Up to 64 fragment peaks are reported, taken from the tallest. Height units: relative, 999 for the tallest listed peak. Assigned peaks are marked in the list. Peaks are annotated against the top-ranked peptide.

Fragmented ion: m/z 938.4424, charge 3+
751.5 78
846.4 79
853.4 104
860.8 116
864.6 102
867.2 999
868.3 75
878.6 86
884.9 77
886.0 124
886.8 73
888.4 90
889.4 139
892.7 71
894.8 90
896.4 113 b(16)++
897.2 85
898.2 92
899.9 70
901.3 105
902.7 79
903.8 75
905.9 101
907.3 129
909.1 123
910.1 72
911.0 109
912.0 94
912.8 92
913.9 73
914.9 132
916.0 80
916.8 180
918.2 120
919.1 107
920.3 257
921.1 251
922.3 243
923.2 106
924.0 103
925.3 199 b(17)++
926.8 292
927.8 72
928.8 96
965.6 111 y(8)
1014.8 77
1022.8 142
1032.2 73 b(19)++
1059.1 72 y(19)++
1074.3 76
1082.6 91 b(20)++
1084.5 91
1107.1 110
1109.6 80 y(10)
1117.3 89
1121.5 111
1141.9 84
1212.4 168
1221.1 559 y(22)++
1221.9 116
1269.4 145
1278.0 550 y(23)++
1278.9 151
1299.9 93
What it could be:
1) MQNPILLIHGEDDNNSGTLTMQSER 0.98
Chemical formula: C115H189N35O43S2
Theoretical neutral mass: 2812.3120 Da
Mass error: -2.4 ppm
Matched intensity: 21%
Backbone bonds with an ion: 8 of 24
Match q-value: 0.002
Source protein: Probable glutamyl endopeptidase, chloroplastic (SELMODRAFT_131182, D8T3N5)
Species: Selaginella moellendorffii
Observed mass: 2812.305 Da

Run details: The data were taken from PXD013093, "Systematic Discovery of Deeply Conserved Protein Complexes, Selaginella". The biological material was derived from Selaginella moellendorffii. Experimental condition: run type: fraction series; material: green tissue; extract: native protein extract, size exclusion chromatography; fraction: SEC fraction 20. Proteolysis was carried out with trypsin. Mass spectrometer used: Orbitrap Fusion Lumos. Fragment tolerance: 0.5 m/z.